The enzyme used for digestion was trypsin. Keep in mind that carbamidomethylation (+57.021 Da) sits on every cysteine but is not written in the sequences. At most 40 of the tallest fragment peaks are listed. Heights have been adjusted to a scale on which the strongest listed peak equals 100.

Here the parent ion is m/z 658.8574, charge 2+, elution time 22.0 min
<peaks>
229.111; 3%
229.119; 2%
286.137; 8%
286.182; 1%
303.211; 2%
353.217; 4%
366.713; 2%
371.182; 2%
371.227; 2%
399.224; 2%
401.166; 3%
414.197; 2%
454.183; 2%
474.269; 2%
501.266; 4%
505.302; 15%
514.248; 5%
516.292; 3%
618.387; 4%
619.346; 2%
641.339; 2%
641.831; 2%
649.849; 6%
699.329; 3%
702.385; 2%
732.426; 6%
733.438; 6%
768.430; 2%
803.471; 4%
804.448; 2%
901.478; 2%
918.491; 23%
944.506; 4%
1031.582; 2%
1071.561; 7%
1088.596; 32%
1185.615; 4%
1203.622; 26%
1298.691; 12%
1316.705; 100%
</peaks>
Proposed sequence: IDGLDANITTKR
Confidence: 99%
Modified residues: none
Formula: C55H97N17O20
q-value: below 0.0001
Ions assigned:
| m/z | ion |
|---|---|
| 229.119 | b2 |
| 286.137 | b3 |
| 286.182 | y2-NH3 |
| 303.211 | y2 |
| 366.713 | y6²⁺ |
| 371.227 | a4 |
| 399.224 | b4 |
| 401.166 | internal-DGLD |
| 414.197 | internal-LDAN |
| 505.302 | y4 |
| 514.248 | b5 |
| 516.292 | y9²⁺ |
| 618.387 | y5 |
| 649.849 | parent-H2O²⁺ |
| 699.329 | b7 |
| 732.426 | y6 |
| 803.471 | y7 |
| 901.478 | y8-NH3 |
| 918.491 | y8 |
| 1031.582 | y9 |
| 1071.561 | y10-NH3 |
| 1088.596 | y10 |
| 1185.615 | y11-H2O |
| 1203.622 | y11 |
| 1316.705 | parent |